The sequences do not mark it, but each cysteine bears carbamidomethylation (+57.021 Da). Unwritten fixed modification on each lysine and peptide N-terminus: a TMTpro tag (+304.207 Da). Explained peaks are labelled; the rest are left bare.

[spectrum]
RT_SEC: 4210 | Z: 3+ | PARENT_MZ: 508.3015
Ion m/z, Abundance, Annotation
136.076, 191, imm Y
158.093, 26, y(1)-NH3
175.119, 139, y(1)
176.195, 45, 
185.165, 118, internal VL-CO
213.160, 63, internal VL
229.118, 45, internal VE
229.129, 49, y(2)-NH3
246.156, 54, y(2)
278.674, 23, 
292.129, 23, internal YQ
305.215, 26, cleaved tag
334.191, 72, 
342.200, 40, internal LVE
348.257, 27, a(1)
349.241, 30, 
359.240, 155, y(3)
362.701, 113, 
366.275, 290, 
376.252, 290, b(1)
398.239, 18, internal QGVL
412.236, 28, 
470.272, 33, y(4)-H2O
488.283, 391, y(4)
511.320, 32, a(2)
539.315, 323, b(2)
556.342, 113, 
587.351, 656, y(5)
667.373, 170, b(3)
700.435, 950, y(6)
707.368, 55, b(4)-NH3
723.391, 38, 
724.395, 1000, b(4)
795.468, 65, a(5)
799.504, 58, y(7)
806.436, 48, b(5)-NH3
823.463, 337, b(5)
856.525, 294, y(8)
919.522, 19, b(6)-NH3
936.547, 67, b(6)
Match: AYQGVLVELAR (very high, 99%)
Modified residues: only the fixed ones
Molecular formula: C63[13C]7H116N16[15N]2O19
Monoisotopic mass: 1521.8840 Da
Cleavages seen: 10 of 10
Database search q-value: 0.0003
Source protein: Neurochondrin (Ncdn, Q9Z0E0)
Residues: 686-696
Organism: Mus musculus
Precursor neutral mass: 1521.883 Da
Residues whose order the peaks leave open: none

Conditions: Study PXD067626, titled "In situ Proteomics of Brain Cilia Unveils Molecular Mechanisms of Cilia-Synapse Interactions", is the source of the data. Sample organism: Mus musculus. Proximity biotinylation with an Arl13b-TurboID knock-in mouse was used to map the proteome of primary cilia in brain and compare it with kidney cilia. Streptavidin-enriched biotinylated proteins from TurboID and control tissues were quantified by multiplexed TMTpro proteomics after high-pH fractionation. The sample: extract: streptavidin-enriched biotinylated proteins; fraction: fraction 7. Proteolysis: trypsin. The data were collected using HCD fragmentation.